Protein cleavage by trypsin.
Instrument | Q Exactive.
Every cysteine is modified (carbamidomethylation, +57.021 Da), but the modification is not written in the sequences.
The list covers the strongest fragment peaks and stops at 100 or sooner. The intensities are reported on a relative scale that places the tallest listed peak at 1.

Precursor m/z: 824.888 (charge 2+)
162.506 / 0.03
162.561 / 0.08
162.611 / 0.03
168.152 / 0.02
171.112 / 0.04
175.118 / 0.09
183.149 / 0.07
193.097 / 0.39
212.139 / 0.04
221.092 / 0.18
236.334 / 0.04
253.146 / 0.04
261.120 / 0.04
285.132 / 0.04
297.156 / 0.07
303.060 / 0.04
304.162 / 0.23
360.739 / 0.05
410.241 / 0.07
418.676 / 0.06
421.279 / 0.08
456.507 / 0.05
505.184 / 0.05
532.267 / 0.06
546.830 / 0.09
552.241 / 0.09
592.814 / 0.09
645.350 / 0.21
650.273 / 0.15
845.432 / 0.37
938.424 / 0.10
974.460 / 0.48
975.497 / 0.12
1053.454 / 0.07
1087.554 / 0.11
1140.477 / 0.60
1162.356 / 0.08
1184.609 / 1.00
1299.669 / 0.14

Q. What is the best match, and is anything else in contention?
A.
1) GYEDPIEAELIDER | confident

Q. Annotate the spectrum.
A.
y(1)	175.118
a(2)	193.097
b(2)	221.092
y(2)	304.162
y(4)	532.267
y(10)++	592.814
y(5)	645.350
y(7)	845.432
y(8)	974.460
y(9)	1087.554
y(10)	1184.609

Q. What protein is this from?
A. Armadillo repeat protein deleted in velo-cardio-facial syndrome homolog isoform X1 (LOC113049410, A0A6P6K5M0, Carassius auratus), residues 378 to 391 (other genes whose proteins hold it: 1).

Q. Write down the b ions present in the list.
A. b2.

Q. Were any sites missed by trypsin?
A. Zero.

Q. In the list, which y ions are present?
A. y1, y2, y4, y5, y7, y8, y9 and y10.